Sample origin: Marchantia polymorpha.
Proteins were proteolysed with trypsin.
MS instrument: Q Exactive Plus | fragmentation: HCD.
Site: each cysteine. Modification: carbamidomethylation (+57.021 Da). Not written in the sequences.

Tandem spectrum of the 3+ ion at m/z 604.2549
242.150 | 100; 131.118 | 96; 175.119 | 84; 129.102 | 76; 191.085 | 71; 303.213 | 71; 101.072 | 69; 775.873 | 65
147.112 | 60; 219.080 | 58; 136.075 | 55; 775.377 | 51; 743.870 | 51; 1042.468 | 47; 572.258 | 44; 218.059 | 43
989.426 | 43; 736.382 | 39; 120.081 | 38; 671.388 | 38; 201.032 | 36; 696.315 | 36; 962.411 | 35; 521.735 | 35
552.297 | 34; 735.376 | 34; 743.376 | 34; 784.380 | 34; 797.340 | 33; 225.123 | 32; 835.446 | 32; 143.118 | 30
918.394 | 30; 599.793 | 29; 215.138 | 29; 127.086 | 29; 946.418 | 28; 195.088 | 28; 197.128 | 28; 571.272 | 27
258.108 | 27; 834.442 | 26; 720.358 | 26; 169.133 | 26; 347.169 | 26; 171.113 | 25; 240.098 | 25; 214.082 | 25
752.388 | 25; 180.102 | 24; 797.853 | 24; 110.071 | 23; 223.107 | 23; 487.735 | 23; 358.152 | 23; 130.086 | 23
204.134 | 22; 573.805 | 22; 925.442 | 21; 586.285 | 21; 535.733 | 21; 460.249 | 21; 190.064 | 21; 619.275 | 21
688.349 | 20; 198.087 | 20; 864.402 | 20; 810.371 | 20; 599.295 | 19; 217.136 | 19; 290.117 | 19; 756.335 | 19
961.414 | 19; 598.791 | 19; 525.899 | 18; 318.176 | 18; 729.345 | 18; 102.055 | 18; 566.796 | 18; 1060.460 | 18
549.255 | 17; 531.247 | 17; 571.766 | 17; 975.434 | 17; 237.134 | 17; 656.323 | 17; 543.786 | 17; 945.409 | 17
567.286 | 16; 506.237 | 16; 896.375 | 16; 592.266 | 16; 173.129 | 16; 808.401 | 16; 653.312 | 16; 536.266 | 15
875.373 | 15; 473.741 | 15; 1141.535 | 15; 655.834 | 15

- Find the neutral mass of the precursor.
  1809.743 Da [(m/z − 1.00728) × 3].

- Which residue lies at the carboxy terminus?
  Lysine, i.e. K.

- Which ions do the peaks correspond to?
  147.112 y1 +K
204.134 y2 +G
318.176 y3 +N
619.275 y5 +WD
756.335 y6 +H
1042.468 y9 +SQA
521.735 y9++
1141.535 y10 +V
571.272 y10++
696.315 y12++ +SY
797.340 y14++ +SD
218.059 b2 +GC
129.102 y1-H2O
130.086 y1-NH3
190.064 a2
101.072 imm Q
110.071 imm H
136.075 imm Y

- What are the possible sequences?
  GCSDSYVSQAHWDNGK (prob. 99%)

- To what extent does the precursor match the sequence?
  Calculated m/z 604.2532 implies an error of +2.9 ppm.

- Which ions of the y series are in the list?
  y1, y2, y3, y5, y6, y9, y10, y12 and y14.